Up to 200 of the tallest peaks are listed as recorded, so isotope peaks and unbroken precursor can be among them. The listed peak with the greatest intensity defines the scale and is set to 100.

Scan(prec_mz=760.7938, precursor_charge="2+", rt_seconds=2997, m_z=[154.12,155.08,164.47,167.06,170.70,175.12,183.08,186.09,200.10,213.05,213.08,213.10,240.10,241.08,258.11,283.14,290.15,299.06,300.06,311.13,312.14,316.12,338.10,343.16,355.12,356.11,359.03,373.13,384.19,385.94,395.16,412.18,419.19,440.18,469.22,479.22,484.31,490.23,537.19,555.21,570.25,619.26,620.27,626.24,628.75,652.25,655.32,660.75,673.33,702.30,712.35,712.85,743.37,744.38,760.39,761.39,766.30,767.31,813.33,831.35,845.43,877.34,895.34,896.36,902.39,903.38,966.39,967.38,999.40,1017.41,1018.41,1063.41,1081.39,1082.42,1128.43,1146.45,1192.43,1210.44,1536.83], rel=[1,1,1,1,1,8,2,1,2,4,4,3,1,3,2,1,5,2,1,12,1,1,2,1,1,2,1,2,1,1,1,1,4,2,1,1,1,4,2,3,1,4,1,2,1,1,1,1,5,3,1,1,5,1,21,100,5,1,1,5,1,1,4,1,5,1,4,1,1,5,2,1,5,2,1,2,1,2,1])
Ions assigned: 155.08 is a_2, 175.12 is y_1, 183.08 is b_2, 200.10 is int(AQ), 240.10 is int(QE-H2O), 258.11 is int(QE), 283.14 is a_3, 290.15 is y_2, 311.13 is b_3, 312.14 is b_3 iso1, 316.12 is int(EDA), 355.12 is int(QED-H2O), 373.13 is int(QED), 412.18 is a_4, 419.19 is y_3, 440.18 is b_4, 490.23 is y_4, 537.19 is b_5-H2O, 555.21 is b_5, 619.26 is y_5, 626.24 is b_6, 660.75 is y_11-H2O++, 702.30 is y_6-CH4SO, 766.30 is y_6, 767.31 is y_6 iso1, 831.35 is y_7-CH4SO, 877.34 is y_7-H2O, 895.34 is y_7, 902.39 is y_8-CH4SO, 966.39 is y_8, 967.38 is y_8 iso1, 1017.41 is y_9-CH4SO, 1018.41 is y_9-CH4SO iso1, 1063.41 is y_9-H2O, 1081.39 is y_9, 1146.45 is y_10-CH4SO, 1192.43 is y_10-H2O, 1210.44 is y_10
Match: [Gln->pyro-Glu]-QAQEDAEM[Oxidation]EAEDR (confidence 99%)
PTMs: cyclisation to pyroglutamate on the N-terminus and oxidation on M8
Formula: C58H89N17O29S
Calculated mass: 1519.5733 Da
Precursor mass error: -0.2 ppm
Share of listed intensity explained: 38%
Cleavages seen: 11 of 12
Precursor neutral mass: 1519.573 Da

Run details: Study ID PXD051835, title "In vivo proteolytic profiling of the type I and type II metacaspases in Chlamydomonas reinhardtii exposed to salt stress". Organism(s): Chlamydomonas reinhardtii. Experimental condition: material: cells; extract: N-terminal peptides enriched by strong cation exchange; mix: wild type (light label) and metacaspase mutant (heavy label). The proteins underwent trypsin digestion. The mass spectrometer used was Q Exactive HF, with HCD as the fragmentation method.